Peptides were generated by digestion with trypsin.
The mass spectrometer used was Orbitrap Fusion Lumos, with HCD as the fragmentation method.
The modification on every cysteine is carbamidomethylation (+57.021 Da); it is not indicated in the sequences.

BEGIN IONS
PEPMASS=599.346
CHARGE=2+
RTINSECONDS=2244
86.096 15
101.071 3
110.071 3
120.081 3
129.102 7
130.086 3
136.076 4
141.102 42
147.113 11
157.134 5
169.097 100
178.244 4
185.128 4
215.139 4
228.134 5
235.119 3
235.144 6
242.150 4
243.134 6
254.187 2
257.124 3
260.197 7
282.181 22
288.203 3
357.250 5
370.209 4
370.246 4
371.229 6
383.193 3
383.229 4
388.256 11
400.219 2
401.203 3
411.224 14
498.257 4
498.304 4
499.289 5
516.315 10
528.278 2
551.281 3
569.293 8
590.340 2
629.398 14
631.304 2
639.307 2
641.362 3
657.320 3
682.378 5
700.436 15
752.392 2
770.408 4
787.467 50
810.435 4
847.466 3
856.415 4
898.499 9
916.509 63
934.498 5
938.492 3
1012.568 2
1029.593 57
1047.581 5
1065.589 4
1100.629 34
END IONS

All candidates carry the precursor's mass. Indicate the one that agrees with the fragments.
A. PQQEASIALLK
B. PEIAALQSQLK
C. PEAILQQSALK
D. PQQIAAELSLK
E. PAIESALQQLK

Result: E, PAIESALQQLK. Ion types: b and y; matched: 4 for A, 8 for B, 6 for C, 4 for D and 18 for E.

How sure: 99%
Assigned peaks: 169.097 (b(2)), 916.509 (y(8)), 1029.593 (y(9)), 787.467 (y(7)), 141.102 (a(2)), 1100.629 (y(10)), 282.181 (b(3)), 86.096 (immonium L/I), 700.436 (y(6)), 411.224 (b(4)), 629.398 (y(5)), 147.113 (y(1)), 388.256 (y(3)), 516.315 (y(4)), 898.499 (y(8)-H2O), 569.293 (b(6)), 129.102 (y(1)-H2O), 260.197 (y(2)), 371.229 (y(3)-NH3), 243.134 (internal IE), 157.134 (internal AI-CO), 499.289 (y(4)-NH3), 682.378 (b(7)), 383.229 (a(4)), 370.246 (y(3)-H2O), 810.435 (b(8)), 370.209 (internal LQQ), 498.257 (b(5)), 242.150 (internal LQ), 498.304 (y(4)-H2O), 185.128 (internal AI), 215.139 (internal IE-CO), 551.281 (b(6)-H2O), 257.124 (internal QQ), 130.086 (y(1)-NH3), 938.492 (b(9)), 101.071 (immonium Q), 401.203 (internal AIES), 590.340 (precursor-H2O 2+), 400.219 (internal SALQ), 254.187 (a(3)), 1012.568 (y(9)-NH3)